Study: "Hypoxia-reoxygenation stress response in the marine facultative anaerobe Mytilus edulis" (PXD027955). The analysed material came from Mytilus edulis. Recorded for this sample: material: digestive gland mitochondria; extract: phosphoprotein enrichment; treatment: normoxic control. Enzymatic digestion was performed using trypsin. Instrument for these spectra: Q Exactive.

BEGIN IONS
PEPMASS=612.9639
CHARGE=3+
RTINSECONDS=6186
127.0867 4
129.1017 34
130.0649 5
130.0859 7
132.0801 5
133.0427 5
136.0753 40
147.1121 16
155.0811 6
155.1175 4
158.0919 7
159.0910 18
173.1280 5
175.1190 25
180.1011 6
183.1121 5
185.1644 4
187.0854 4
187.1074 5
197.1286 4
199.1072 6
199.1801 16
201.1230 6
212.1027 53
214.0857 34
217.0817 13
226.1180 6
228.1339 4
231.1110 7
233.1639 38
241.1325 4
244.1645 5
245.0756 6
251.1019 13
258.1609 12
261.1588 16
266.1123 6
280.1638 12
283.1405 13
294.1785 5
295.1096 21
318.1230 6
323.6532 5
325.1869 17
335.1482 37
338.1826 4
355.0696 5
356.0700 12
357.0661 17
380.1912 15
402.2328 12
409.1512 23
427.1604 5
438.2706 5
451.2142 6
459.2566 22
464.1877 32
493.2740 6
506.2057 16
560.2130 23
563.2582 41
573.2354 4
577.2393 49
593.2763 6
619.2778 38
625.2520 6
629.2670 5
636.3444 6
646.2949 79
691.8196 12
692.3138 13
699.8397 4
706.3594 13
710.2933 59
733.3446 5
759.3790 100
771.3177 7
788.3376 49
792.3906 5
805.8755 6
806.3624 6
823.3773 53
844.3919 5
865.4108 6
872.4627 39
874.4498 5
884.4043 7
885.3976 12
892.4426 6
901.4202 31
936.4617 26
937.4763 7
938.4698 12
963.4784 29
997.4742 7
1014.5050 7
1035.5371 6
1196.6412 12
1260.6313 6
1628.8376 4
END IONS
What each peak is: 175.1190 -> y1, 335.1482 -> y2, 464.1877 -> y3, 563.2582 -> y4, 710.2933 -> y5, 823.3773 -> y6, 936.4617 -> y7, 1260.6313 -> y10, 295.1096 -> b2, 409.1512 -> b3, 506.2057 -> b4, 577.2393 -> b5, 788.3376 -> b7, 901.4202 -> b8, 1014.5050 -> b9, 158.0919 -> y1-NH3, 318.1230 -> y2-NH3, 646.2949 -> y5-CH4SO, 759.3790 -> y6-CH4SO, 872.4627 -> y7-CH4SO, 1196.6412 -> y10-CH4SO, 706.3594 -> y12-NH3(2+), 231.1110 -> b2-CH4SO, 560.2130 -> b5-NH3, 771.3177 -> b7-NH3, 997.4742 -> b9-NH3, 283.1405 -> internal NPA, 325.1869 -> internal PNI, 380.1912 -> internal NPAP, 438.2706 -> internal PNIL, 493.2740 -> internal PAPNI, 133.0427 -> immonium C(cam)
Match: FM[Oxidation]NPAPNILIM[Oxidation]VEC[Carbamidomethyl]R (99%)
Modifications: oxidation on M2, oxidation on M11 and carbamidomethylation on C14 | Elemental formula: C79H129N21O23S3 | Calculated monoisotopic mass: 1835.8732 Da | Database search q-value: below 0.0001 | Organism: Mytilus edulis | Precursor neutral mass: 1835.870 Da | Order not fixed by the main ion series: F1-M2, P6-N7